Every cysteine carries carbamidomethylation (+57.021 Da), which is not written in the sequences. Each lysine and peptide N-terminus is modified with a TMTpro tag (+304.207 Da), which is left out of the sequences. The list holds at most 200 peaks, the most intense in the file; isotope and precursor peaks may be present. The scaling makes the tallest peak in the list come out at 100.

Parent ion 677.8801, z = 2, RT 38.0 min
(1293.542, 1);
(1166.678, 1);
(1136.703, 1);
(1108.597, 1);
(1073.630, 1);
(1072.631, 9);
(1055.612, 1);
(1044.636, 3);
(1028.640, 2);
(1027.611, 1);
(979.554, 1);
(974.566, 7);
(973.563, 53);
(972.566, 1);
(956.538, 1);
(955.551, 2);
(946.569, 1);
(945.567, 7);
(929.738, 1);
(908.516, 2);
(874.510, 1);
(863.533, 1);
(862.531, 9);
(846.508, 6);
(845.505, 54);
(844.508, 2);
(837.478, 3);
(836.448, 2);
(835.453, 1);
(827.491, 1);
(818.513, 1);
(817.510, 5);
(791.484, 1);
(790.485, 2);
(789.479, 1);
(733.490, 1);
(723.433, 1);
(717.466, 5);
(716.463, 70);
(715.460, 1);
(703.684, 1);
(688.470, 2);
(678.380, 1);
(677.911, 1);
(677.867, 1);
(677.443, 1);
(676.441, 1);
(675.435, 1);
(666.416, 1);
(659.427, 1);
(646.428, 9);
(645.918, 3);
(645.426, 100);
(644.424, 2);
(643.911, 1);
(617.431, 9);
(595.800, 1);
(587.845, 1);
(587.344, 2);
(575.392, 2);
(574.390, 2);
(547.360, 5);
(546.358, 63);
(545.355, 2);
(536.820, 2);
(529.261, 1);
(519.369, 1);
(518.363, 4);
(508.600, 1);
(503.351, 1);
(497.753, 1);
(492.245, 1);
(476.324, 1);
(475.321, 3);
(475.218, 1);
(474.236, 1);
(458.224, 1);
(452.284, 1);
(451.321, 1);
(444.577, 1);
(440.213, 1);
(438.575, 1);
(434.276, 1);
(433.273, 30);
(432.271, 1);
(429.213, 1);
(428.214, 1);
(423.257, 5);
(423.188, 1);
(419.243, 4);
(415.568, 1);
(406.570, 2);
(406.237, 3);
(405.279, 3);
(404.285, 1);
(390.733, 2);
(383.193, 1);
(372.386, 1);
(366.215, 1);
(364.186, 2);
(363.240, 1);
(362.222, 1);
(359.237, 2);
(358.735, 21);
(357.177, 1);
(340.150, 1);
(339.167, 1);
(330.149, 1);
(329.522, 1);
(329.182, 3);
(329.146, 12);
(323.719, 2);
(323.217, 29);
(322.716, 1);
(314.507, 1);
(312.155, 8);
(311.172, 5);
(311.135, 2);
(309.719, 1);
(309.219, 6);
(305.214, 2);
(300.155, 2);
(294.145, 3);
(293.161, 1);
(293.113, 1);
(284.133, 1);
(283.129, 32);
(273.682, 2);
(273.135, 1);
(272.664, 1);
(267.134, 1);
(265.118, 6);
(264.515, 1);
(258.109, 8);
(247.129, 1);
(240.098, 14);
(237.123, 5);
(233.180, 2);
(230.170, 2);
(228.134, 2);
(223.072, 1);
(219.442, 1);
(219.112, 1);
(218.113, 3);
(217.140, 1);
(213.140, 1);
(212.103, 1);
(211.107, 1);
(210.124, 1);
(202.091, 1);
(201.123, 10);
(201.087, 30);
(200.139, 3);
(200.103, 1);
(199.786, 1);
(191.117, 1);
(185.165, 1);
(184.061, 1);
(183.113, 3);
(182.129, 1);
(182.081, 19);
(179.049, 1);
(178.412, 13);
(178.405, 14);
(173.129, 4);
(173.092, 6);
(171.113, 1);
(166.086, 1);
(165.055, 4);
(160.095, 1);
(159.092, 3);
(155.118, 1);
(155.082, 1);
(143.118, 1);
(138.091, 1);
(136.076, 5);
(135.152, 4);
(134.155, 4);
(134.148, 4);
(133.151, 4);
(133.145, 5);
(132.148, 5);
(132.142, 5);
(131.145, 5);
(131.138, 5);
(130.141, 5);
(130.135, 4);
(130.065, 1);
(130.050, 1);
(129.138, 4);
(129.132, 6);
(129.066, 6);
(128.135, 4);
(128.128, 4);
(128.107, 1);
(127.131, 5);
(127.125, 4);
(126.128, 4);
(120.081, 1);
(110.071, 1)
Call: QLVAEQVTY
Certainty: very high
Next best: nothing close
Chemical formula: C55[13C]7H100N12[15N]2O19
Matched intensity: 74%
Cleavages seen: 8 of 8
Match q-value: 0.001
From protein: DNA replication licensing factor MCM2 (MCM2, P49736)
Labelled peaks: 126.128 [reporter], 127.125 [reporter], 127.131 [reporter], 128.128 [reporter], 128.135 [reporter], 129.132 [reporter], 129.138 [reporter], 130.135 [reporter], 130.141 [reporter], 131.138 [reporter], 131.145 [reporter], 132.142 [reporter], 132.148 [reporter], 133.145 [reporter], 133.151 [reporter], 134.148 [reporter], 134.155 [reporter], 135.152 [reporter], 136.076 [imm(Y)], 143.118 [int(VA-CO)], 171.113 [int(VA)], 173.092 [int(AE-CO)], 173.129 [int(VT-CO)], 182.081 [y1], 183.113 [int(VT-H2O)], 200.139 [int(QV-CO)], 201.087 [int(AE)], 201.123 [int(VT)], 202.091 [int(AE)+i], 228.134 [int(QV)], 240.098 [int(EQ-H2O)], 258.109 [int(EQ)], 265.118 [y2-H2O], 283.129 [y2], 284.133 [y2+i], 300.155 [int(VAE)], 305.214 [whole tag], 311.135 [int(AEQ-H2O)], 311.172 [int(QVT-H2O)], 329.146 [int(AEQ)], 329.182 [int(QVT)], 330.149 [int(AEQ)+i], 339.167 [int(EQV-H2O)], 357.177 [int(EQV)], 364.186 [y3-H2O], 405.279 [a1], 428.214 [int(VAEQ)], 433.273 [b1], 434.276 [b1+i], 458.224 [int(EQVT)], 492.245 [y4-H2O], 518.363 [a2], 519.369 [a2+i], 546.358 [b2], 547.360 [b2+i], 617.431 [a3], 645.426 [b3], 646.428 [b3+i], 688.470 [a4], 716.463 [b4], 717.466 [b4+i], 817.510 [a5], 818.513 [a5+i], 827.491 [b5-H2O], 845.505 [b5], 846.508 [b5+i], 945.567 [a6], 946.569 [a6+i], 955.551 [b6-H2O], 956.538 [b6-NH3], 973.563 [b6], 974.566 [b6+i], 1044.636 [a7], 1055.612 [b7-NH3], 1072.631 [b7], 1073.630 [b7+i]

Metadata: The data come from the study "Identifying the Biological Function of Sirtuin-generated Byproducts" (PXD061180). Biological source: Homo sapiens. The sample: strain: HCT116; material: cell lysate; extract: soluble fraction after 48-58 °C heat gradient; multiplexed treatments: water control, O-acetyl-ADP-ribose, ADP-ribose, nicotinamide, NAD, AMP (1 mM each). The sample was digested using trypsin. MS instrument: Orbitrap Fusion Lumos | fragmentation: HCD.